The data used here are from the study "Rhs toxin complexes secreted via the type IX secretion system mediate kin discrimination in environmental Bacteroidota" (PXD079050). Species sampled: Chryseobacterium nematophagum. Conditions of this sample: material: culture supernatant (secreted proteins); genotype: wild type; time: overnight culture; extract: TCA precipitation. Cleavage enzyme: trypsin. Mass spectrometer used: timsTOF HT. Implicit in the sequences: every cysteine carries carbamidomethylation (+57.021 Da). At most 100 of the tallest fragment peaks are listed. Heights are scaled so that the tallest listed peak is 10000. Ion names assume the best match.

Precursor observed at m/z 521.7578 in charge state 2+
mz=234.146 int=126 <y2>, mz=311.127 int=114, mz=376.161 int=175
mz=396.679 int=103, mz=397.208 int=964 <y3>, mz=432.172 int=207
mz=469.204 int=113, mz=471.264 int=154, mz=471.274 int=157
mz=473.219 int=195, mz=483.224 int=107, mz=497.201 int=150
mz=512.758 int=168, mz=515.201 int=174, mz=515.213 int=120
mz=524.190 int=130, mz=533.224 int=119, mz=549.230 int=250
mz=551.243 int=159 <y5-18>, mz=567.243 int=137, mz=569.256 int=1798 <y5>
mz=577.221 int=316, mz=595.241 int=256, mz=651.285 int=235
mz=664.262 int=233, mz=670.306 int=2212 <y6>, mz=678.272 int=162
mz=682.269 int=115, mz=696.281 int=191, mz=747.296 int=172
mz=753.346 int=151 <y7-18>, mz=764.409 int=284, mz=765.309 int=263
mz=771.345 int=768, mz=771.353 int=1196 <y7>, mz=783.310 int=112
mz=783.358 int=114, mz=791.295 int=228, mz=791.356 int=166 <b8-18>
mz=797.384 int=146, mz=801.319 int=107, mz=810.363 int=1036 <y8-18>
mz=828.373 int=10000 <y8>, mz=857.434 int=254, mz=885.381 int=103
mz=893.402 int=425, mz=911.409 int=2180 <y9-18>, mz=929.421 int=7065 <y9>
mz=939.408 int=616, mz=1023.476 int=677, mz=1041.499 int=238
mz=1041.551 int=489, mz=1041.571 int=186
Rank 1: ITGTTGDYSK (0.99)
Modified residues: none | Molecular formula: C44H71N11O18 | Calculated mass: 1041.4979 Da | Matched intensity: 74% | Backbone bonds with an ion: 7 of 9 | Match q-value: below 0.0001